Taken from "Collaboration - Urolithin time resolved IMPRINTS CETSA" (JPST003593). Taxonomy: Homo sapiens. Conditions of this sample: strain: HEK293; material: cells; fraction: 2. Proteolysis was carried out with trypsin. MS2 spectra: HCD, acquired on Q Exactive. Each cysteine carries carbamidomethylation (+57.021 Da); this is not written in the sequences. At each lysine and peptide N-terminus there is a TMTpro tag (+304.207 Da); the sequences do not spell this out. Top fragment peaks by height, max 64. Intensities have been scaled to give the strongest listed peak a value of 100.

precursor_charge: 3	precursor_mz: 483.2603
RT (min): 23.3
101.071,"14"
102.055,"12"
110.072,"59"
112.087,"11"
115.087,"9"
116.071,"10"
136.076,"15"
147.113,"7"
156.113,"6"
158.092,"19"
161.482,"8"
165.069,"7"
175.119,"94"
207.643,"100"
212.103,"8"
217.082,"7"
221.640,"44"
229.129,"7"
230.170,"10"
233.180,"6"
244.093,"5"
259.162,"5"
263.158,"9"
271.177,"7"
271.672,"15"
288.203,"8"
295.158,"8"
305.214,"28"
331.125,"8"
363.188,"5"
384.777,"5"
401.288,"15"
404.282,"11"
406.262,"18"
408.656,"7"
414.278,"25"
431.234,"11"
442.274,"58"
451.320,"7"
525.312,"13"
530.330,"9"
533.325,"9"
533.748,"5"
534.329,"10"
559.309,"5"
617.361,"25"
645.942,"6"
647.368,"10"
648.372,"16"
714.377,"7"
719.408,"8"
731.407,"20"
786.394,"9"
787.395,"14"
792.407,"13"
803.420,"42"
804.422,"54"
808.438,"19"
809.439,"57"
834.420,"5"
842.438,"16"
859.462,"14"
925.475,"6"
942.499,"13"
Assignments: 101.071 (immonium Q); 102.055 (immonium E); 110.072 (immonium H); 112.087 (immonium R-NH3); 158.092 (y1-NH3); 175.119 (y1); 221.640 (b1^2+); 271.177 (y2-NH3); 288.203 (y2); 295.158 (b2^2+); 305.214 (intact tag); 331.125 (int(NSE)); 401.288 (y3); 414.278 (a1); 442.274 (b1); 525.312 (b2-CH4SO); 530.330 (y4); 617.361 (y5); 714.377 (y6-NH3); 731.407 (y6); 842.438 (y7-NH3); 859.462 (y7); 942.499 (y8-CH4SO)
Best match: HM[Oxidation]QNSEIIR
Chance of being right: 99%
Other possibilities: n/a
Calculated mass: 1446.7574 Da
Precursor mass error: +1.2 ppm
Intensity explained: 48%
Protein: Cohesin subunit SA-2 (STAG2, Q8N3U4)
Location: 138-146
Taxon: Homo sapiens